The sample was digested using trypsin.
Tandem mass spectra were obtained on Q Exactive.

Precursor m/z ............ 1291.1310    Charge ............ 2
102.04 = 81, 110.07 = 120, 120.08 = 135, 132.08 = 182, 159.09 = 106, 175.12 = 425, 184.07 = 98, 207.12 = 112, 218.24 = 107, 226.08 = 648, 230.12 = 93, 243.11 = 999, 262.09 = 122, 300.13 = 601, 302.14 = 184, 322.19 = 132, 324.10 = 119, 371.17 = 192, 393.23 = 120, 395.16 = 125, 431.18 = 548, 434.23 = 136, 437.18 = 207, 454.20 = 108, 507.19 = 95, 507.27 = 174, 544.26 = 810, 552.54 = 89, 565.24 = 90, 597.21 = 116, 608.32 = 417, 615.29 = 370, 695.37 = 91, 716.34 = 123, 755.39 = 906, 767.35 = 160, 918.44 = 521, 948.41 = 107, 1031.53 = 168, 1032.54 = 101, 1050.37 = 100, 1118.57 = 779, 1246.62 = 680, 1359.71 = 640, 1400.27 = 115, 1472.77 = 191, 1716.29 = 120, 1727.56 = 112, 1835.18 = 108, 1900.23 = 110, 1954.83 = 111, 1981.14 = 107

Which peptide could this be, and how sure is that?
* NQGATC(cam)YLNSLLQSLYFTNAFR (almost certain)

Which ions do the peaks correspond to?
- b2, 243.11
- y6, 755.39
- y9, 1118.57
- y10, 1246.62
- b2-17, 226.08
- y11, 1359.71
- b3, 300.13
- y7, 918.44
- y1, 175.12
- y5, 608.32
- b4, 371.17
- y12, 1472.77
- y4, 507.27
- y8, 1031.53
- imm. F, 120.08
- y2, 322.19
- TC(cam) internal, 262.09
- y3, 393.23
- C(cam)Y internal, 324.10
- b5-18, 454.20
- GAT internal, 230.12